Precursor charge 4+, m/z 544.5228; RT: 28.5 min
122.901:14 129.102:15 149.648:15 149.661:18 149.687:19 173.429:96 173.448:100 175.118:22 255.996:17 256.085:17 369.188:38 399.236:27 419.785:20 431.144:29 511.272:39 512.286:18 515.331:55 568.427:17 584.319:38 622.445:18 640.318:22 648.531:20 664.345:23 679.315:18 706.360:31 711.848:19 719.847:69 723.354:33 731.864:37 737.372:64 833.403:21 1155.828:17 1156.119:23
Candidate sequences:
1. RLEQGEGEARPSQPEAQHR [very likely, 90%]
Modified residues: none; Chemical formula: C88H143N33O32; Intensity explained: 38%; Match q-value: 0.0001; Source protein: Golgin subfamily A member 4 (Golga4, Q91VW5); Precursor neutral mass: 2174.062 Da
Fragment assignments:
ion	m/z
b(13)²⁺	719.847
y(6)	737.372
y(4)	511.272
b(5)	584.319
y(6)²⁺	369.188
y(13)²⁺	731.864
y(13)-NH3²⁺	723.354
b(3)	399.236
y(5)	640.318
y(1)	175.118

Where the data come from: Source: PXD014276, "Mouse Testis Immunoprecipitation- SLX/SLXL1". organism=Mus musculus. The sample: material: testis lysate; treatment: SLX/SLXL1 antibody immunoprecipitation. Peptides were produced with trypsin as the protease. Fragmentation by HCD.